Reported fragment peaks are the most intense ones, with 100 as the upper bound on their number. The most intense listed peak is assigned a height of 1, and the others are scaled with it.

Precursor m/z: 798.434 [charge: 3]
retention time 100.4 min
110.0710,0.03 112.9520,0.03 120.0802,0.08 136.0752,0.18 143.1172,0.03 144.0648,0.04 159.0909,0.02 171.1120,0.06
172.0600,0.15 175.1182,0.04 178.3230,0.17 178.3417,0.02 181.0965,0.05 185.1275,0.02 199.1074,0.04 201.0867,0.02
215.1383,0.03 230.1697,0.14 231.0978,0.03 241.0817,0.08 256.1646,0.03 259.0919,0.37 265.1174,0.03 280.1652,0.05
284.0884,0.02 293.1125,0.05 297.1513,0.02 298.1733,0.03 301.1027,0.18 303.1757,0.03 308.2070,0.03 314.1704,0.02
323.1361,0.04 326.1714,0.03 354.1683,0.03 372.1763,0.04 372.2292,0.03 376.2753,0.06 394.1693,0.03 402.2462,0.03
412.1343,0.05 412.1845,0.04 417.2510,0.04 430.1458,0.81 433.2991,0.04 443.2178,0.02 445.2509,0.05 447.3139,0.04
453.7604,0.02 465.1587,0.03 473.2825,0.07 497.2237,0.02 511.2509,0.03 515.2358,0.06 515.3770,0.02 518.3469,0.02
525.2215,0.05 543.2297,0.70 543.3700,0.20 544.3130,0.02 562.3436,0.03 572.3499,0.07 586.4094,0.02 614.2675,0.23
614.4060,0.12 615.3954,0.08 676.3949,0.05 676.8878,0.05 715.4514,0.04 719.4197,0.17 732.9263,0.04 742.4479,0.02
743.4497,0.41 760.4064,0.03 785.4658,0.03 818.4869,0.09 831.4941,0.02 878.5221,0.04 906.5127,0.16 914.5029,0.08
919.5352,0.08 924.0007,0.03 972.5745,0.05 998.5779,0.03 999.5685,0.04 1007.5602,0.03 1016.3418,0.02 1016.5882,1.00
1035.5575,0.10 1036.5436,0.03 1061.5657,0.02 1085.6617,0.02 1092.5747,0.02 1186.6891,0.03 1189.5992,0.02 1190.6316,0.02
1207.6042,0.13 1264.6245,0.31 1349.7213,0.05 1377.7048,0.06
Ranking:
- [TMT6plex]-IK[Lactyl]AEYEGDGIPTVFVAVAGR | leaning, 75%
- another sequence or form | doubtful, 25%
Precursor neutral mass: 2392.280 Da
Annotated peaks: y10+ at 1016.5882, b4+ at 743.4497, b9+ at 1264.6245, b2+ at 543.3700, Y immonium at 136.0752, y7+ at 719.4197, b5+ at 906.5127, cleaved tag at 230.1697, b8+ at 1207.6042, b3+ at 614.4060, b6+ at 1035.5575, y8+ at 818.4869, F immonium at 120.0802, y9+ at 919.5352, y5+ at 473.2825, y6+ at 572.3499, b10+ at 1377.7048, int(GI) at 171.1120, int(PTV-H2O) at 280.1652, a10+ at 1349.7213, int(PT-H2O) at 181.0965, int(EY) at 293.1125, b5-NH3++ at 445.2509, int(VFVA) at 417.2510, y1+ at 175.1182, int(PT) at 199.1074, a4+ at 715.4514, a5+ at 878.5221, y10-NH3+ at 999.5685, b4++ at 372.2292, y4+ at 402.2462, a6+ at 1007.5602, y10-H2O+ at 998.5779, y3+ at 303.1757, y12+ at 1186.6891, int(EY-CO) at 265.1174, int(PTV) at 298.1733, int(YEGD) at 465.1587, int(GI-CO) at 143.1172, int(AE) at 201.0867, int(PTVFV) at 544.3130, b7+ at 1092.5747, b8-H2O+ at 1189.5992, a3+ at 586.4094, b5++ at 453.7604, a2+ at 515.3770

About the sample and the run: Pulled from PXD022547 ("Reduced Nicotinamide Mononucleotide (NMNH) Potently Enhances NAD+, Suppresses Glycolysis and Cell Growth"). This one is from Homo sapiens. Conditions of this sample: material: cultured cells. The proteins were cleaved with trypsin. Recorded with HCD fragmentation (instrument: Orbitrap Fusion Lumos).